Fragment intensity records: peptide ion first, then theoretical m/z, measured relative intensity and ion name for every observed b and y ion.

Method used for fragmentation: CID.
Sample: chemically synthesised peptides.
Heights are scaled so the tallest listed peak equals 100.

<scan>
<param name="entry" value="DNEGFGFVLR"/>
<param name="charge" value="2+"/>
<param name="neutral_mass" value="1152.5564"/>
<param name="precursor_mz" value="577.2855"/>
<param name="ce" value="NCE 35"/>
<mz>175.119 230.077 288.203 359.120 387.271 398.229 416.141 462.751 519.772 534.340 563.210 591.361 620.231 738.430 767.299 795.451 866.368 924.494 979.452</mz>
<y>4.00 17.00 23.00 16.00 30.00 2.00 6.00 5.00 3.00 17.00 36.01 100.00 5.00 28.00 7.00 64.01 7.00 23.00 6.00</y>
<assignment>"y1" "b2" "y2" "b3" "y3" "y7++" "b4" "y8++" "y9++" "y4" "b5" "y5" "b6" "y6" "b7" "y7" "b8" "y8" "b9"</assignment>
</scan>

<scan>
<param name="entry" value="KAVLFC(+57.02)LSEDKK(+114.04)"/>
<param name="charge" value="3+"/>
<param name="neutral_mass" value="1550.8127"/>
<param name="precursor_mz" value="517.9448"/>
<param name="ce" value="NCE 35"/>
<mz>195.129 252.642 261.156 280.184 299.208 317.164 360.199 389.251 412.292 417.222 460.257 497.237 504.278 559.360 570.771 582.292 627.313 633.320 646.339 676.848 712.366 719.391 720.352 832.475 833.436 919.507 993.467 1163.577</mz>
<y>14.00 1.00 1.00 4.00 5.00 1.00 43.99 29.00 16.00 16.00 18.01 18.01 27.00 28.00 11.00 12.00 6.00 35.01 1.00 5.00 17.00 50.00 100.00 18.99 25.00 3.00 1.00 8.00</y>
<assignment>"y2++" "y3++" "y1" "b5++" "b3" "y4++" "b6++" "y2" "b4" "y6++" "b8++" "y7++" "y3" "b5" "y8++" "b10++" "y9++" "y4" "b11++" "y10++" "y11++" "b6" "y5" "b7" "y6" "b8" "y7" "b10"</assignment>
</scan>

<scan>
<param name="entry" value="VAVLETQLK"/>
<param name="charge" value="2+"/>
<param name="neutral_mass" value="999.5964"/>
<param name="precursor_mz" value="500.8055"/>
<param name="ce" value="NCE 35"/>
<mz>147.113 171.113 260.197 270.181 383.265 388.255 415.753 451.271 489.303 512.308 613.356 618.346 731.430 741.414 830.498 854.498 901.535</mz>
<y>2.00 27.00 5.00 35.01 18.01 8.00 56.98 3.00 27.00 8.00 3.00 72.02 100.00 5.00 96.00 12.00 9.00</y>
<assignment>"y1" "b2" "y2" "b3" "b4" "y3" "y7++" "y8++" "y4" "b5" "b6" "y5" "y6" "b7" "y7" "b8" "y8"</assignment>
</scan>

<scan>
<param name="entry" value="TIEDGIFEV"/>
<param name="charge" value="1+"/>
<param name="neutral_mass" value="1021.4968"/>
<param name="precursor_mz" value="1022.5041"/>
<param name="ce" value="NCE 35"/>
<mz>344.182 394.197 459.209 507.281 516.230 564.303 629.314 679.330 776.383 808.372 905.425</mz>
<y>2.00 7.00 5.00 1.00 9.00 3.00 58.98 18.01 47.00 35.01 100.00</y>
<assignment>"b3" "y3" "b4" "y4" "b5" "y5" "b6" "y6" "b7" "y7" "b8"</assignment>
</scan>

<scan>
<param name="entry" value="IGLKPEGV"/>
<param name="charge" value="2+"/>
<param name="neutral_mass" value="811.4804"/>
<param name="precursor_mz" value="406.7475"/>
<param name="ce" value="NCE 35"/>
<mz>118.086 171.113 175.108 284.197 321.695 348.208 350.205 401.203 412.292 529.298 638.387 642.382 695.409 699.404</mz>
<y>7.00 35.01 17.00 13.00 9.00 96.00 2.00 20.00 4.00 40.99 38.99 87.01 34.01 100.00</y>
<assignment>"y1" "b2" "y2" "b3" "y6++" "b7++" "y7++" "y4" "b4" "y5" "b6" "y6" "b7" "y7"</assignment>
</scan>

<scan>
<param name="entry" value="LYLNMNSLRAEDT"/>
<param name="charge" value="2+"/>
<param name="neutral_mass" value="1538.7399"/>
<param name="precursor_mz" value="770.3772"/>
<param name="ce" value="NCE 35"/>
<mz>235.092 277.155 364.135 390.239 435.172 504.282 553.295 575.761 588.813 591.273 632.304 635.322 653.335 704.357 710.848 713.835 749.365 791.389 836.397 905.432 949.481 1036.473 1105.582 1150.516 1176.619 1263.600 1305.662 1420.689</mz>
<y>4.00 16.00 2.00 8.00 9.00 7.00 8.00 3.00 16.00 47.00 30.00 14.00 50.00 21.00 100.00 9.00 9.00 23.00 5.00 42.99 11.00 26.00 49.00 48.00 18.99 27.00 29.00 1.00</y>
<assignment>"y2" "b2" "y3" "b3" "y4" "b4" "b9++" "y10++" "b10++" "y5" "y11++" "b5" "b11++" "y6" "b12++" "y12++" "b6" "y7" "b7" "y8" "b8" "y9" "b9" "y10" "b10" "y11" "b11" "b12"</assignment>
</scan>

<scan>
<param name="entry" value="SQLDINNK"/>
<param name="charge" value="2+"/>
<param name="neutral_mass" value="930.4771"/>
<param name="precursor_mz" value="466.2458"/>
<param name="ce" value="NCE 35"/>
<mz>216.098 261.156 329.182 358.701 375.199 422.730 444.209 488.283 557.293 603.310 671.336 716.394 785.379</mz>
<y>42.99 2.00 14.00 3.00 11.00 3.00 9.00 9.00 8.00 37.01 2.00 100.00 2.00</y>
<assignment>"b2" "y2" "b3" "y6++" "y3" "y7++" "b4" "y4" "b5" "y5" "b6" "y6" "b7"</assignment>
</scan>

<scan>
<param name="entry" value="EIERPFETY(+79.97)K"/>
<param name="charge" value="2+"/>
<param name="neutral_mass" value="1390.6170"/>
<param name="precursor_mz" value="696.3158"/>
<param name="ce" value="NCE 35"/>
<mz>243.134 313.169 372.177 384.154 390.142 432.681 451.224 491.190 501.748 510.731 528.278 575.252 620.233 623.263 625.330 631.794 767.301 772.399 864.354 901.441 1002.489 1020.455 1149.498 1245.519 1262.582</mz>
<y>6.00 2.00 13.00 3.00 42.99 3.00 2.00 73.00 14.00 71.00 48.00 35.01 20.00 35.01 20.00 95.02 13.00 14.00 100.00 81.01 41.99 22.00 6.00 34.01 9.00</y>
<assignment>"b2" "b5++" "b3" "y5++" "y2" "y6++" "b7++" "y3" "b8++" "y7++" "b4" "y8++" "y4" "b9++" "b5" "y9++" "y5" "b6" "y6" "b7" "b8" "y7" "y8" "b9" "y9"</assignment>
</scan>

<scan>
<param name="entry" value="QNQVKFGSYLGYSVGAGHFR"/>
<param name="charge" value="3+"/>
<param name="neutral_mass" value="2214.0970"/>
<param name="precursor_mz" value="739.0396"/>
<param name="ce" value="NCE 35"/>
<mz>230.127 243.109 258.638 294.156 322.187 371.167 372.201 373.203 401.714 415.717 459.246 470.236 497.249 516.268 525.759 526.762 582.301 583.304 587.305 598.331 611.814 644.326 663.833 693.346 707.349 743.395 745.399 786.396 802.421 809.394 814.907 830.427 850.426 873.442 878.936 889.453 922.976 947.466 987.005 993.490 1021.000 1044.026 1050.512 1052.516 1163.596 1165.600 1222.621</mz>
<y>1.00 2.00 3.00 1.00 15.00 6.00 5.00 1.00 2.00 9.00 8.00 11.00 11.00 25.00 8.00 4.00 11.00 11.00 20.00 3.00 3.00 100.00 6.00 5.00 17.00 11.00 2.00 3.00 2.00 16.00 4.00 45.00 5.00 21.00 2.00 7.00 5.00 8.00 10.00 20.00 6.00 6.00 36.01 9.00 6.00 2.00 4.00</y>
<assignment>"y3++" "b2" "y4++" "y5++" "y2" "b3" "y7++" "b6++" "b7++" "y8++" "y3" "b4" "y9++" "y4" "y10++" "b9++" "y11++" "b10++" "y5" "b5" "b11++" "y6" "y12++" "b12++" "y13++" "y7" "b6" "b14++" "b7" "y15++" "b15++" "y8" "b16++" "y16++" "b17++" "b8" "y17++" "b18++" "y18++" "y9" "b19++" "y19++" "y10" "b9" "y11" "b10" "b11"</assignment>
</scan>